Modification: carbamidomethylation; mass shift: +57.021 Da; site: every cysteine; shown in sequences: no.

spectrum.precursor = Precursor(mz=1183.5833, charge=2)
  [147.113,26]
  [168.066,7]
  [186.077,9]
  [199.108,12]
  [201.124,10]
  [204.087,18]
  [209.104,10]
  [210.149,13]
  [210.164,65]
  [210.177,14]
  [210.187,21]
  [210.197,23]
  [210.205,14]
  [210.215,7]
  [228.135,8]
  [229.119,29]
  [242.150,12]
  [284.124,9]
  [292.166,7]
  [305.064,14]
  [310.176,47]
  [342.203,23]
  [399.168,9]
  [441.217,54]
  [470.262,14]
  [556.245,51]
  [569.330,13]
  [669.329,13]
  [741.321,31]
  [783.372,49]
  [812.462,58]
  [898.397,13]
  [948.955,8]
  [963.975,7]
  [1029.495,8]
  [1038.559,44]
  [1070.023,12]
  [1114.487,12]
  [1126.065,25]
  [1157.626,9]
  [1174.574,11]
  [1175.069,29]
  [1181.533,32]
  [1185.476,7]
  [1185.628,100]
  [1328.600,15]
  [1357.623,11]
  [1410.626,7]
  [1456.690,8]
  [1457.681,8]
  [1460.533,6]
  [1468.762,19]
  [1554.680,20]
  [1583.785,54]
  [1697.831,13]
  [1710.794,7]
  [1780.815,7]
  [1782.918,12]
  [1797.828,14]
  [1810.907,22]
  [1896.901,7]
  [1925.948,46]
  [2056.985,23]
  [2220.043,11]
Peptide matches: {"DLLQVSRPEFPWDNIDMYK": "near certain"}
Molecular formula: C108H160N26O32S; Share of listed intensity explained: 74%; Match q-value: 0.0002; Precursor neutral mass: 2365.152 Da; Order not fixed by the main ion series: P8-E9, P11-W12
Ions assigned:
1185.628 b10
812.462 b7
441.217 y3
1583.785 b13
556.245 y4
783.372 y6
310.176 y2
1925.948 b16
1038.559 b9
1181.533 y9
741.321 internal PWDNID
229.119 b2
1175.069 precursor-NH3 2+
147.113 y1
1126.065 y18 2+
342.203 b3
2056.985 b17
1810.907 b15
1468.762 b12
1328.600 y10
470.262 b4
1797.828 y14
569.330 b5
898.397 y7
1697.831 b14
669.329 y5
242.150 internal LQ
1782.918 a15
2220.043 b18
1174.574 precursor-H2O 2+
201.124 a2
1157.626 a10
399.168 internal PWD
948.955 y15 2+
228.135 internal QV
292.166 y2-H2O
1896.901 y15
1710.794 y13
1780.815 y14-NH3

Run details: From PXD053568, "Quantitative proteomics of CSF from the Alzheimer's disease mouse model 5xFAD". The material is from Mus musculus. Experimental condition: material: cerebrospinal fluid. The peptides result from digestion with trypsin. Mass spectrometer: Q Exactive HF. Fragmentation method: HCD.